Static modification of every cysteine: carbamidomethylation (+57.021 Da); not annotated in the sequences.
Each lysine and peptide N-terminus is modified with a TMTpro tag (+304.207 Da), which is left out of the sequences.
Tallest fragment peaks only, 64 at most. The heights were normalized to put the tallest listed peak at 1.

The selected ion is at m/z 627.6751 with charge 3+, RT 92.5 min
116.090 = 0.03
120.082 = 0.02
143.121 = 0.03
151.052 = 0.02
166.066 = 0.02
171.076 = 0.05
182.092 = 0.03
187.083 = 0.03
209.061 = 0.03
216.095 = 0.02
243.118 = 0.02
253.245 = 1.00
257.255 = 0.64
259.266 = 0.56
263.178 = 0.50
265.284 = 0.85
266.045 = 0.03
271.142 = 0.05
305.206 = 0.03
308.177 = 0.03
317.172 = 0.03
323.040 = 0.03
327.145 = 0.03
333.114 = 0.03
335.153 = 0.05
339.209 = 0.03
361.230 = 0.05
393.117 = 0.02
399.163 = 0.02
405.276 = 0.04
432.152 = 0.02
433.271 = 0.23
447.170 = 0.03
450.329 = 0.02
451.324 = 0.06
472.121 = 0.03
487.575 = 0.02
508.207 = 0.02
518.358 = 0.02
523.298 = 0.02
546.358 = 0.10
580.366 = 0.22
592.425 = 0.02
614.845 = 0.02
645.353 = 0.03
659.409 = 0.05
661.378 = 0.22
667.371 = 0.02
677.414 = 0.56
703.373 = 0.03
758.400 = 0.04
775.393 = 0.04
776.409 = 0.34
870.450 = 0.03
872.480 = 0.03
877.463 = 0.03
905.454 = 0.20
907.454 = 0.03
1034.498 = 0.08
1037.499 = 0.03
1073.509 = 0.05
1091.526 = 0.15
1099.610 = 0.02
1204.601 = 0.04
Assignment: QLDDEEGLPEK (confident, 99%)
Modified residues: only the fixed ones; Elemental formula: C69[13C]14H135N15[15N]4O29; Theoretical neutral mass: 1880.0024 Da; Mass error: +0.6 ppm; Matched intensity: 35%; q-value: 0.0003; Precursor neutral mass: 1880.003 Da; Specificity: one end was not made by the enzyme; Order taken from the database: none
Fragment matches: y3²⁺ at 339.209, a1 at 405.276, b1 at 433.271, y1 at 451.324, a2 at 518.358, b2 at 546.358, y2 at 580.366, y3-H2O at 659.409, b3 at 661.378, y3 at 677.414, b4-H2O at 758.400, b4 at 776.409, a5 at 877.463, b5 at 905.454, b6 at 1034.498, b7-H2O at 1073.509, b7 at 1091.526, b8 at 1204.601

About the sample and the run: The sample comes from Cricetulus griseus. Experimental condition: run type: fraction series; strain: CHO-K1 GS; material: cells; extract: tryptic peptides, high pH reversed-phase fraction; fraction: fraction 1. Peptides were produced with trypsin as the protease. MS/MS acquired on timsTOF Pro.